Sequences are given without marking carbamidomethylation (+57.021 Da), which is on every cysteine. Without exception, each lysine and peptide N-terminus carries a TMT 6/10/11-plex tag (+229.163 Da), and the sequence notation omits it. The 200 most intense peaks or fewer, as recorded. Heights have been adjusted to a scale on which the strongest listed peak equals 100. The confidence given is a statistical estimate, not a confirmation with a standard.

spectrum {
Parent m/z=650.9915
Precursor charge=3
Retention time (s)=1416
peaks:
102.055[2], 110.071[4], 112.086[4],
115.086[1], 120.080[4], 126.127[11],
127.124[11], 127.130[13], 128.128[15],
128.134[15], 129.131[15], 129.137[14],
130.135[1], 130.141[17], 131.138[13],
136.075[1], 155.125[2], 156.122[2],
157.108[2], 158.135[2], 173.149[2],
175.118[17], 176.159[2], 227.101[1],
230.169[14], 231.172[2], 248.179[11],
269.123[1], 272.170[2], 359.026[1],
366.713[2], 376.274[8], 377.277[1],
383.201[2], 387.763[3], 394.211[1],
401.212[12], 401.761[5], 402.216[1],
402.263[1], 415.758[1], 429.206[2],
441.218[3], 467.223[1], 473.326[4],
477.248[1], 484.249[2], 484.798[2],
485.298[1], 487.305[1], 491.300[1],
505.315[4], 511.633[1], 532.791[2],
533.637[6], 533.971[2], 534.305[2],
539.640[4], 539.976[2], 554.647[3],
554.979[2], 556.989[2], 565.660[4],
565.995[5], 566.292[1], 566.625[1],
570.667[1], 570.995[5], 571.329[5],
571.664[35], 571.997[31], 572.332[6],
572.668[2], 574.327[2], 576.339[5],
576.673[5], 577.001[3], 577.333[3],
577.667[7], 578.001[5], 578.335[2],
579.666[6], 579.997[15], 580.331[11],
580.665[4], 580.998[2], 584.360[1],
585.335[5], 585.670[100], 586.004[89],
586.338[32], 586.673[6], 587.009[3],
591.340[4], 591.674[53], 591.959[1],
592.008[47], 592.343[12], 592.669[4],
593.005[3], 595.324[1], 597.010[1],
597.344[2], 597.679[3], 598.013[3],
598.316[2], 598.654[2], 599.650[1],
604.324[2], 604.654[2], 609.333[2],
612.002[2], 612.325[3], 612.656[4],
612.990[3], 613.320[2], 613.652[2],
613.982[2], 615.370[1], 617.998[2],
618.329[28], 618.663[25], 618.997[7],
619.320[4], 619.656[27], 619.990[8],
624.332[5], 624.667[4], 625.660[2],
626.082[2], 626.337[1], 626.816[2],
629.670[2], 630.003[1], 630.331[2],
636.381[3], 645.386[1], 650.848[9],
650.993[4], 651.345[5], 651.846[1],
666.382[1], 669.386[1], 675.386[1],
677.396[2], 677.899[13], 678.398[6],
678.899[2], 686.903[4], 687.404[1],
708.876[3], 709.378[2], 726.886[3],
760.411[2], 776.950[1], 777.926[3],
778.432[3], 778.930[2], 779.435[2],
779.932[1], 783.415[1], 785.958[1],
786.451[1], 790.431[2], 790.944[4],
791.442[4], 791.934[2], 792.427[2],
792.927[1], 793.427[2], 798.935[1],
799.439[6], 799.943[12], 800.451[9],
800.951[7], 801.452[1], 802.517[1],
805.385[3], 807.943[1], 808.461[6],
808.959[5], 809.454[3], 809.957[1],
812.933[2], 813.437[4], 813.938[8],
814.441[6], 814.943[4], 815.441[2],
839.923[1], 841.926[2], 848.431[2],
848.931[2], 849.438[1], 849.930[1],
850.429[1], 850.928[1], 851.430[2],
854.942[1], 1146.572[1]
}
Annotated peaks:
102.055	E immonium
112.086	R-NH3 immonium
120.080	F immonium
126.127	reporter
127.124	reporter
127.130	reporter
128.128	reporter
128.134	reporter
129.131	reporter
129.137	reporter
130.135	reporter
130.141	reporter
131.138	reporter
157.108	y1-H2O
175.118	y1
230.169	intact tag
231.172	intact tag 13C
383.201	y3-H2O
394.211	y6-H3PO4^2+
401.212	y3
401.761	b3^2+
402.216	y3 13C
402.263	b3^2+ 13C
484.249	y4-H3PO4
484.798	b5-H3PO4^2+
485.298	b5-H3PO4^2+ 13C
598.316	b6-H2O^2+
618.329	precursor-H3PO4^3+
618.663	precursor-H3PO4^3+ 13C
618.997	precursor-H3PO4^3+ 13C2
636.381	b7-H3PO4^2+
650.993	precursor^3+
726.886	b8-H3PO4^2+
802.517	b3
Possible sequences:
1) TNKPS[+79.9663]FRT[+79.9663]PER, 85%
Error: -0.2 ppm
Cleavages seen: 3 of 10
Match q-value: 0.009
Source protein: non-specific serine/threonine protein kinase (bmp2k, A0A0R4IUS2)
Protein's organism: Danio rerio
Precursor neutral mass: 1949.953 Da
Residues whose order the peaks leave open: T1-K3, P4-T8, P9-E10

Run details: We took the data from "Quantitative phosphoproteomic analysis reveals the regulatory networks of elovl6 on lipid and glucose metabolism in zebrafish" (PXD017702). The biological source of the sample is Danio rerio. Sample conditions: material: liver; extract: IMAC phosphopeptide enrichment; tmt mix: wild type and elovl6 knockout livers. Protease for the digest: trypsin. Instrument: Q Exactive Plus, HCD.